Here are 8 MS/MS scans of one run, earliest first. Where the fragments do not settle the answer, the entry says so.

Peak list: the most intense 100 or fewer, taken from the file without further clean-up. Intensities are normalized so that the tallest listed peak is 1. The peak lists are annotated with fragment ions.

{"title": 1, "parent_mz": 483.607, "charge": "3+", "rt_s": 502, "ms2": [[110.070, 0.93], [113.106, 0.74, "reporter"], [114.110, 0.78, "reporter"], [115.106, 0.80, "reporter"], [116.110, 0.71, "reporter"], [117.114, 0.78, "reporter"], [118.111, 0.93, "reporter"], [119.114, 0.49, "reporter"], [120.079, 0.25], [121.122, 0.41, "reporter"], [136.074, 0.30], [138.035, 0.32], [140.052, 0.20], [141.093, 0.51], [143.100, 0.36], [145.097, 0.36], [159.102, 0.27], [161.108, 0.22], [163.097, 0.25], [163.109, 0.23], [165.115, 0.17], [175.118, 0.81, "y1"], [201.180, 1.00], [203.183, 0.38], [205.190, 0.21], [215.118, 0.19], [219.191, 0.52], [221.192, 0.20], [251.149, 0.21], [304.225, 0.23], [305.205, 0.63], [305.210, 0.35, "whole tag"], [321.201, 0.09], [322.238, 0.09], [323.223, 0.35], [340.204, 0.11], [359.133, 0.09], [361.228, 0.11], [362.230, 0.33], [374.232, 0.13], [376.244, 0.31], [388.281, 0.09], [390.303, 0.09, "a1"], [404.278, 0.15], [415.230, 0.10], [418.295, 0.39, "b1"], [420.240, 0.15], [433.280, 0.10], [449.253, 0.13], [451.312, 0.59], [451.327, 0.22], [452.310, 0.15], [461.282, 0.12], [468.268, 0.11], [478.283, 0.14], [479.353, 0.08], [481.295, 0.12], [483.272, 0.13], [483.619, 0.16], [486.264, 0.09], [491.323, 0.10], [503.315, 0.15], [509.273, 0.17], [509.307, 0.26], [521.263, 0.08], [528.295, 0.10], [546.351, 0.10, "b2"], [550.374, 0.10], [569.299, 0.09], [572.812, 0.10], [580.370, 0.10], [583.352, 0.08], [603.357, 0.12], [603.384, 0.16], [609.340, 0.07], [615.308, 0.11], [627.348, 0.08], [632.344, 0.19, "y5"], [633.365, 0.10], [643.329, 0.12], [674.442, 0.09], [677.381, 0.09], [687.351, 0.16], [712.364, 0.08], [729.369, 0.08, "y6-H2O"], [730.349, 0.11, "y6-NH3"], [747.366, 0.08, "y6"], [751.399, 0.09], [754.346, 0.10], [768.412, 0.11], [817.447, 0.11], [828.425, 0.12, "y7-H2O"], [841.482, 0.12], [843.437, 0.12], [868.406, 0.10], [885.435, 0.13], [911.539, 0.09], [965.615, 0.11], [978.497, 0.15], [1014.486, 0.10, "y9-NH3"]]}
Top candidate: [+304.2054]-LQGVDEATRR - 85%
Chemical formula: C53[13C]7H105N20[15N]O20
Theoretical neutral mass: 1447.8050 Da
Precursor neutral mass: 1447.799 Da
Order not fixed by the main ion series: G3-V4, E6-R9

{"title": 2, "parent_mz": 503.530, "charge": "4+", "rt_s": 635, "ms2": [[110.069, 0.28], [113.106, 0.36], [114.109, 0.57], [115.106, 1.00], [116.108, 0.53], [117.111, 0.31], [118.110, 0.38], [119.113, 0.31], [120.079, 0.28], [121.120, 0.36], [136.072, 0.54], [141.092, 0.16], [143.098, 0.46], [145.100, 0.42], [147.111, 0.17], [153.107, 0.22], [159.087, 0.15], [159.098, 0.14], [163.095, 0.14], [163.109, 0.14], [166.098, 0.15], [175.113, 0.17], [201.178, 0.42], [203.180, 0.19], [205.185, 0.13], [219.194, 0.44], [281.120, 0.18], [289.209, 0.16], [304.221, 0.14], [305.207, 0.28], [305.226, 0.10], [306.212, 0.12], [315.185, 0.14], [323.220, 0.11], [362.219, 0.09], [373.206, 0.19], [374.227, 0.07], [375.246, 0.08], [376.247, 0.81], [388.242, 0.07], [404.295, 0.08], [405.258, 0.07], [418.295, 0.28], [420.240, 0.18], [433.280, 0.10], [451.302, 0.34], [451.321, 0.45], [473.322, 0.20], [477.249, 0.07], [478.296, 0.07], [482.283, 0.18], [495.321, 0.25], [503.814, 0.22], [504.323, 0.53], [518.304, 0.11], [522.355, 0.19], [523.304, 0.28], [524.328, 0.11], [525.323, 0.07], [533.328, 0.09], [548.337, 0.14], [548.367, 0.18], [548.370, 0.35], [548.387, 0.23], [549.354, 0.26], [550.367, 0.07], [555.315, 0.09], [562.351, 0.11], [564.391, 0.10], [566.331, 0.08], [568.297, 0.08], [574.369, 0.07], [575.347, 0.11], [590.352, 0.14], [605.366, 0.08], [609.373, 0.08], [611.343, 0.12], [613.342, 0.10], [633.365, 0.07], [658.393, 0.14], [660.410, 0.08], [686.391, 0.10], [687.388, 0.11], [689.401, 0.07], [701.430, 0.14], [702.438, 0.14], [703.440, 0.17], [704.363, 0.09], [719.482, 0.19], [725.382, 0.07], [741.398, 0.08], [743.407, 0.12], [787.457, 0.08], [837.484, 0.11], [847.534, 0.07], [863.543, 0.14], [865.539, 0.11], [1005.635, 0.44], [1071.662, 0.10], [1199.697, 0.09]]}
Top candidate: unassigned
Precursor neutral mass: 2010.091 Da

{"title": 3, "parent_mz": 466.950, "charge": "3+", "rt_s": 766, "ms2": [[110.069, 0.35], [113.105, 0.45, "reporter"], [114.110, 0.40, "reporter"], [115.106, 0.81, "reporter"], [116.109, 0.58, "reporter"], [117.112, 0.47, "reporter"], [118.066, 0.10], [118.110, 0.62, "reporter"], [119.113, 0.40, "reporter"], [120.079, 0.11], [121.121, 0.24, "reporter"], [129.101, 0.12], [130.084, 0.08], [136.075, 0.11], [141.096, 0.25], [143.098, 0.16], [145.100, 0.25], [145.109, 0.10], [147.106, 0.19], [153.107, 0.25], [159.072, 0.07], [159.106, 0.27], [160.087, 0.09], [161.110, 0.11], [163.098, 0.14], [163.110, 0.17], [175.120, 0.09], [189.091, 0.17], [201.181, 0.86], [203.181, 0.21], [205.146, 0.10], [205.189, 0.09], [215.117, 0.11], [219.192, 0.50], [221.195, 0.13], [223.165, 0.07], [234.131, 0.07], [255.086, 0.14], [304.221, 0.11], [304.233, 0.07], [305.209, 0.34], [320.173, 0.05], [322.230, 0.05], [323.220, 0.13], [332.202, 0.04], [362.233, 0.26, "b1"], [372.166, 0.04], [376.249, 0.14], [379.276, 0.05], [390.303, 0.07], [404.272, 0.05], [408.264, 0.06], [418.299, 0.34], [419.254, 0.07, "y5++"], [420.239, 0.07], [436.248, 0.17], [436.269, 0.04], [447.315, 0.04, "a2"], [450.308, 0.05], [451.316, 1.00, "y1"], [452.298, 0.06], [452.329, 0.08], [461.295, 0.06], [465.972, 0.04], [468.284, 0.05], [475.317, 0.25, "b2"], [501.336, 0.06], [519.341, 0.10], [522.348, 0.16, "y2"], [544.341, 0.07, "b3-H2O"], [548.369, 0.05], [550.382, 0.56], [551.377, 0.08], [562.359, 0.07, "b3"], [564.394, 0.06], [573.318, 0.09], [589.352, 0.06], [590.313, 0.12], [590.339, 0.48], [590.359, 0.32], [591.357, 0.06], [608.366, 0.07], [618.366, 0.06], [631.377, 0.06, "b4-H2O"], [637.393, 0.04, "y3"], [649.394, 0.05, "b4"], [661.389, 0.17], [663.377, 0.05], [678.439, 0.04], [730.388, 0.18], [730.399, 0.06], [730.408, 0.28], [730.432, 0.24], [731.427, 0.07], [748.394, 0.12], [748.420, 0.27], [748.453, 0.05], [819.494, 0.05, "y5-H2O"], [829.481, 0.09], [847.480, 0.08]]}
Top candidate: [+304.2054]-GLSSLDAK[+304.2054] - 90%
Chemical formula: C47[13C]14H107N15[15N]2O19
Theoretical neutral mass: 1397.8340 Da
Precursor neutral mass: 1397.828 Da
Order not fixed by the main ion series: none

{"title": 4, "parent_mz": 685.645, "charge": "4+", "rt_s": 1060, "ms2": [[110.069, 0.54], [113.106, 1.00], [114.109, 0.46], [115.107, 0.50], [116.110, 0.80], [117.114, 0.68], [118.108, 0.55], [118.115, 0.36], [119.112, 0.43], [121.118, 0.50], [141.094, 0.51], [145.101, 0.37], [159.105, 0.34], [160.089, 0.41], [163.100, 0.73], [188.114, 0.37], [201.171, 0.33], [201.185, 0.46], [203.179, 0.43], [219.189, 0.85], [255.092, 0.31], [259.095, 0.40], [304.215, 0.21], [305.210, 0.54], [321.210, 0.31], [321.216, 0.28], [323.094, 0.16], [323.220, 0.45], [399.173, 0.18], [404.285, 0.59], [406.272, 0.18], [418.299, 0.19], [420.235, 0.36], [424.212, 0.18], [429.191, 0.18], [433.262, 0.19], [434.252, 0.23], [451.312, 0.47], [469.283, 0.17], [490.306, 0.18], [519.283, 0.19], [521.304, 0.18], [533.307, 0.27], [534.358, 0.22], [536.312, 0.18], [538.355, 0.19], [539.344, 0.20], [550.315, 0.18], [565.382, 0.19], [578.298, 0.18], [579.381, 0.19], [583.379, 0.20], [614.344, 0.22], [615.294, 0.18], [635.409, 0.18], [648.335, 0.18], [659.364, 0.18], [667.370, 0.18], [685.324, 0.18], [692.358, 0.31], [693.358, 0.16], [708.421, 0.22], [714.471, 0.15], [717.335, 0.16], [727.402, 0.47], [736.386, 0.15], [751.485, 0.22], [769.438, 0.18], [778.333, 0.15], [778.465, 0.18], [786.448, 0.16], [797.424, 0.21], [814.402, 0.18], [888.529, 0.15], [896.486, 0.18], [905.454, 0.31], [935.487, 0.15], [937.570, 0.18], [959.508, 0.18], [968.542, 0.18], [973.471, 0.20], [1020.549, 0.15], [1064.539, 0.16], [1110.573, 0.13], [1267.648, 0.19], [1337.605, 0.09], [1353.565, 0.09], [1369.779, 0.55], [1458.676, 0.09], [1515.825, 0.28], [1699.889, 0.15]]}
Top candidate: no confident match
Precursor neutral mass: 2738.551 Da

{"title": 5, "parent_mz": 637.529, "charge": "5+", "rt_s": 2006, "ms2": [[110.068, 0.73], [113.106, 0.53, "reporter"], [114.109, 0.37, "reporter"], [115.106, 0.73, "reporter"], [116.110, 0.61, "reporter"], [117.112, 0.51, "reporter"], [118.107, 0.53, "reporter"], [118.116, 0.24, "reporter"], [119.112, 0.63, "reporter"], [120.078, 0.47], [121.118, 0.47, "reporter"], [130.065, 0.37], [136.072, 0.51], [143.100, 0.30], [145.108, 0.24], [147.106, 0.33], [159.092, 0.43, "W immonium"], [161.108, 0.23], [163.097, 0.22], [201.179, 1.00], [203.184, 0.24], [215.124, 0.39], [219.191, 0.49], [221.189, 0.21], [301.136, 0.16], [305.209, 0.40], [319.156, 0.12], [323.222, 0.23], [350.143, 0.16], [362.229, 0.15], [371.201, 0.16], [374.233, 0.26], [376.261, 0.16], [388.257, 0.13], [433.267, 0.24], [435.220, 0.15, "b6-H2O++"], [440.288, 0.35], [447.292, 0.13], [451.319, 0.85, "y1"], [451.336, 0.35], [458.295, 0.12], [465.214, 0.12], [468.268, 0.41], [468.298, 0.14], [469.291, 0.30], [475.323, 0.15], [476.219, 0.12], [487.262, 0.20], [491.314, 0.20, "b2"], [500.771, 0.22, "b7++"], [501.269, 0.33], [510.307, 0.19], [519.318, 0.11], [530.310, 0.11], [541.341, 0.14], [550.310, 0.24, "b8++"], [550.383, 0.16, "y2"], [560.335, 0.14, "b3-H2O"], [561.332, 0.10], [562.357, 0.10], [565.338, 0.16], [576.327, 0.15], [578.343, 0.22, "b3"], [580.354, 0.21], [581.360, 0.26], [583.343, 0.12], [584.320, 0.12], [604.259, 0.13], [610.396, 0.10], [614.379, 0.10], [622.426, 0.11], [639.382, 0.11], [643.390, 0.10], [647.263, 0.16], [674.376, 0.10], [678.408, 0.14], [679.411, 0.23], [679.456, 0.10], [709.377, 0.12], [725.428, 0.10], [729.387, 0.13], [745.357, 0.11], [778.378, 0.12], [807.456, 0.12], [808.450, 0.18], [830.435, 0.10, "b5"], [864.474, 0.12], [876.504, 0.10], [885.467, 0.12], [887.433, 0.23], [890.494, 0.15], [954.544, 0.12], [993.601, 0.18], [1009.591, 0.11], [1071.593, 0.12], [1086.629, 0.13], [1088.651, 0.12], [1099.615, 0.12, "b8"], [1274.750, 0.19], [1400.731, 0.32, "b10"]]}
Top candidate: [+304.2054]-SVSHDGLVWDEGANTMTASELEVK[+304.2054] - 90%
Chemical formula: C123[13C]14H219N35[15N]2O47S
Theoretical neutral mass: 3182.6015 Da
Precursor neutral mass: 3182.609 Da
Order not fixed by the main ion series: S1-V2, H4-D5, G6-L7, W9-D10, E11-E22

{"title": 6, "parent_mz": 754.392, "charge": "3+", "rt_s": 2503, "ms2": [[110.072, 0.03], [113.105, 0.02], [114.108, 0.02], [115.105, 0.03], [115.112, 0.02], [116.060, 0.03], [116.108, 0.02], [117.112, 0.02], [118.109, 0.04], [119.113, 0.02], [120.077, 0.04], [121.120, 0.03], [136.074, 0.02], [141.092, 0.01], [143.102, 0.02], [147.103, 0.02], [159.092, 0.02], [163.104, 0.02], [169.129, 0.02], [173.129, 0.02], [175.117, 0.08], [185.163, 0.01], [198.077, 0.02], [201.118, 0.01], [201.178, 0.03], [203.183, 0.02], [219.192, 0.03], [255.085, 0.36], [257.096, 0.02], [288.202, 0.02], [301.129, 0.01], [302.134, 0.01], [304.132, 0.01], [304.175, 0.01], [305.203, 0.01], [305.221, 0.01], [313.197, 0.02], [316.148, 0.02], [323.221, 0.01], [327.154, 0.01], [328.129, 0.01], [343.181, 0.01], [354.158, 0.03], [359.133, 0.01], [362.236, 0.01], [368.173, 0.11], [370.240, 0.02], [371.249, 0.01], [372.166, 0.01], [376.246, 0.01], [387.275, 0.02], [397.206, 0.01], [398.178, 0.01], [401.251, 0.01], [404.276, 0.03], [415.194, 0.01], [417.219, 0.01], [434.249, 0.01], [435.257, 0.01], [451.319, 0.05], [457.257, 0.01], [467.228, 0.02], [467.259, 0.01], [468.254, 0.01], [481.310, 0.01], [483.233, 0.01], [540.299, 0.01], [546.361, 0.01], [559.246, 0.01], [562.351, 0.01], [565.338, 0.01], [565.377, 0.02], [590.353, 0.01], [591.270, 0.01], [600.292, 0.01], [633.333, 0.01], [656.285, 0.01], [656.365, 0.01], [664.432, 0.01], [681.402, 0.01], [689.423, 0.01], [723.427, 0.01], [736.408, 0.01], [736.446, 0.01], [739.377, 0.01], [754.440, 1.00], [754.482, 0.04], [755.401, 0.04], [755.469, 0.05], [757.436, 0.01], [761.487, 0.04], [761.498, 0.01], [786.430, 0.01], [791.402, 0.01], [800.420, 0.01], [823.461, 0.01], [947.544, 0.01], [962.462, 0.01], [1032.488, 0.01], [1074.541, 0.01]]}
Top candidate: no confident match
Precursor neutral mass: 2260.154 Da

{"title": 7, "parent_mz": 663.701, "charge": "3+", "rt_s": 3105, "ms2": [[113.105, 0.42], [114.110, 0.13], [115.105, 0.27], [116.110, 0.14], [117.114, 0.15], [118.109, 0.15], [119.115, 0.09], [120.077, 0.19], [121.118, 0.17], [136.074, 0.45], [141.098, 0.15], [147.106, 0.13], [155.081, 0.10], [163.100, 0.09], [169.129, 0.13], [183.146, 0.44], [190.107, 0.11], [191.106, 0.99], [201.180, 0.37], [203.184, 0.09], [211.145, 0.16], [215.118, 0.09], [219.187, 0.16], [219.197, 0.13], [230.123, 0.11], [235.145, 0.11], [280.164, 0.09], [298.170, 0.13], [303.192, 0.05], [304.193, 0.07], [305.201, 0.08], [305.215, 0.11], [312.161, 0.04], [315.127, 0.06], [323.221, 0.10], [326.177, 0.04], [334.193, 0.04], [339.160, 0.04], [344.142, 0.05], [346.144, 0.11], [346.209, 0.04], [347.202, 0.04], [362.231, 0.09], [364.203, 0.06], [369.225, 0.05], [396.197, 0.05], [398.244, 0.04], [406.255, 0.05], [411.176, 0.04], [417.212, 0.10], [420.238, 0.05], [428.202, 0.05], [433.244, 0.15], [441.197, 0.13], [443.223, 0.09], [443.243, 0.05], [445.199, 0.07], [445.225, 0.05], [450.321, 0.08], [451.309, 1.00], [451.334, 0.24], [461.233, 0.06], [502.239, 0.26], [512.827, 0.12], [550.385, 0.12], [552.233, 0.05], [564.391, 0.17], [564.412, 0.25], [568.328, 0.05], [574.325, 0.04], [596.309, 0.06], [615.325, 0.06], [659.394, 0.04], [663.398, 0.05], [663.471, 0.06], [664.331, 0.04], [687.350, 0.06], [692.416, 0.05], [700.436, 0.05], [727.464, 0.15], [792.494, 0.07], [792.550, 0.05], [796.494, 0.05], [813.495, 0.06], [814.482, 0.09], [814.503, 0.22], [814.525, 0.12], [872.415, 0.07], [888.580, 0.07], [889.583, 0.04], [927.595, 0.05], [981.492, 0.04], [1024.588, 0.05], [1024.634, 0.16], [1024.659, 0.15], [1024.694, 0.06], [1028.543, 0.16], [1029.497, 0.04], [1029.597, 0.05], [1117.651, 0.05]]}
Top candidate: no peptide assigned
Precursor neutral mass: 1988.081 Da

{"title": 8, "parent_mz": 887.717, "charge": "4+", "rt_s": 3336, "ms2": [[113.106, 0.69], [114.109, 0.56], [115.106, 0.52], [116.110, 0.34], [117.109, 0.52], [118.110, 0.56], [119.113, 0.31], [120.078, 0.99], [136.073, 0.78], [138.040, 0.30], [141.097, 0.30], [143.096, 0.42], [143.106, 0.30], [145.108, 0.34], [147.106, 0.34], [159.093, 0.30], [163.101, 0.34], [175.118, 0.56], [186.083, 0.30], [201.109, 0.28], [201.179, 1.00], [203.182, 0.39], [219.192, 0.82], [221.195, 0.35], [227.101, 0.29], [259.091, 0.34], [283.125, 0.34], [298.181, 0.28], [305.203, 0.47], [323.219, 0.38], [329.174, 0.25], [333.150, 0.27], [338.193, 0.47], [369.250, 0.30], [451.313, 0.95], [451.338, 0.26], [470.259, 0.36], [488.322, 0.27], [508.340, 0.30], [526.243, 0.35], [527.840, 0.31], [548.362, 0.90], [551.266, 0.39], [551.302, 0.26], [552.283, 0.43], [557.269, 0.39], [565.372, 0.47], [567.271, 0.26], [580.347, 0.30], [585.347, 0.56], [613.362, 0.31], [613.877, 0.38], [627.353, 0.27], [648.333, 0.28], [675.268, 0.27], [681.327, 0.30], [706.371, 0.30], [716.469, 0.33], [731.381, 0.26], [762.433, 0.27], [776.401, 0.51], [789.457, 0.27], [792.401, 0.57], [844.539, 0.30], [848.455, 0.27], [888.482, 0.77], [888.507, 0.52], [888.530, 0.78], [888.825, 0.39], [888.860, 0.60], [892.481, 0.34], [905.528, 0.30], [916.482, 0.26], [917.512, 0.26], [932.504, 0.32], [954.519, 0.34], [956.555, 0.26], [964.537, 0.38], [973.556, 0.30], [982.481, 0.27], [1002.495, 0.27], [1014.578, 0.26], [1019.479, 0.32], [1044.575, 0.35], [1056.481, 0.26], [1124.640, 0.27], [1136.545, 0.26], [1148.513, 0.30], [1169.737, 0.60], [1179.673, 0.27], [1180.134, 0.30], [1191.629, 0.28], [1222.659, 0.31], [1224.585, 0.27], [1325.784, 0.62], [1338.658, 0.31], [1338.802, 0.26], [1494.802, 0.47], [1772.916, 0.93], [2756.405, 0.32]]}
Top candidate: unidentified
Precursor neutral mass: 3546.839 Da

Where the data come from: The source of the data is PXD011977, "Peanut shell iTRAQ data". Source species: Arachis hypogaea. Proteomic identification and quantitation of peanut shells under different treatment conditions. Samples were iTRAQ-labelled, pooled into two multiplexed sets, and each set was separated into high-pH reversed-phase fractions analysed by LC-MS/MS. Recorded for this sample: run type: fraction series; material: shell; extract: high-pH reversed-phase peptide fraction; itraq channels: mixed treatment conditions. The digestion used trypsin. Instrument used: TripleTOF 5600.